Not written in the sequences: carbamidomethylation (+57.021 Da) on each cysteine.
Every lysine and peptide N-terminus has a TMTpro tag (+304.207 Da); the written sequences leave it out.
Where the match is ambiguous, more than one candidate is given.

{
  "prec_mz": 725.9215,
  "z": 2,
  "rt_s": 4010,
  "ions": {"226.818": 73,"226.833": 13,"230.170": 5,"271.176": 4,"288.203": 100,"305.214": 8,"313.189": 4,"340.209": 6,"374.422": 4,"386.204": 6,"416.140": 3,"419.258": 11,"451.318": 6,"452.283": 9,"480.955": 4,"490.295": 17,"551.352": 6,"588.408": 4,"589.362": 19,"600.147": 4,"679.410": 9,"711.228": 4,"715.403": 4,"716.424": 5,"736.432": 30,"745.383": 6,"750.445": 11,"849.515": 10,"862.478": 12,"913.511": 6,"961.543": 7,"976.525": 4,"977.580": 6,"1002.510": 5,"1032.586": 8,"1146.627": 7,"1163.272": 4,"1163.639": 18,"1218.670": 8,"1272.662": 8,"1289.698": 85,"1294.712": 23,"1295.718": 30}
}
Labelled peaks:
288.203	y_2+
736.432	b_4+
589.362	b_3+
1163.639	b_8+
490.295	b_2+
862.478	y_7+
419.258	b_1+
849.515	b_5+
1032.586	y_9+
305.214	whole tag
961.543	y_8+
386.204	y_3-NH3+
977.580	b_6+
271.176	y_2-NH3+
715.403	y_6+
313.189	internal-IQA
Candidate: NAVFIQADLR
Certainty: 99%
Mods: only the fixed ones; Precursor mass error: +1.4 ppm; Organism: Bdellovibrio bacteriovorus; Precursor neutral mass: 1449.828 Da; Order taken from the database: A7-D8, L9-R10

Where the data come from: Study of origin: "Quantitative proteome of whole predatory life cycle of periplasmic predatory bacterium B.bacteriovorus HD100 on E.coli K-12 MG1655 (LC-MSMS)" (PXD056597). The sample analysed here came from Bdellovibrio bacteriovorus HD100. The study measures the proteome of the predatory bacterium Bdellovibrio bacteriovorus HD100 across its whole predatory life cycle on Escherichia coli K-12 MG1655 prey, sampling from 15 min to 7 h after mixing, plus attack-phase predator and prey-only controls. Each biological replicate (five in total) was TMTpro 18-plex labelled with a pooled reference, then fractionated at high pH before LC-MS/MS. Recorded for this sample: strain: HD100 and K-12 MG1655; material: cell pellet; genotype: wild type; medium: Ca/HEPES buffer. Enzyme used for proteolysis: trypsin. MS/MS acquired on Orbitrap Fusion Lumos.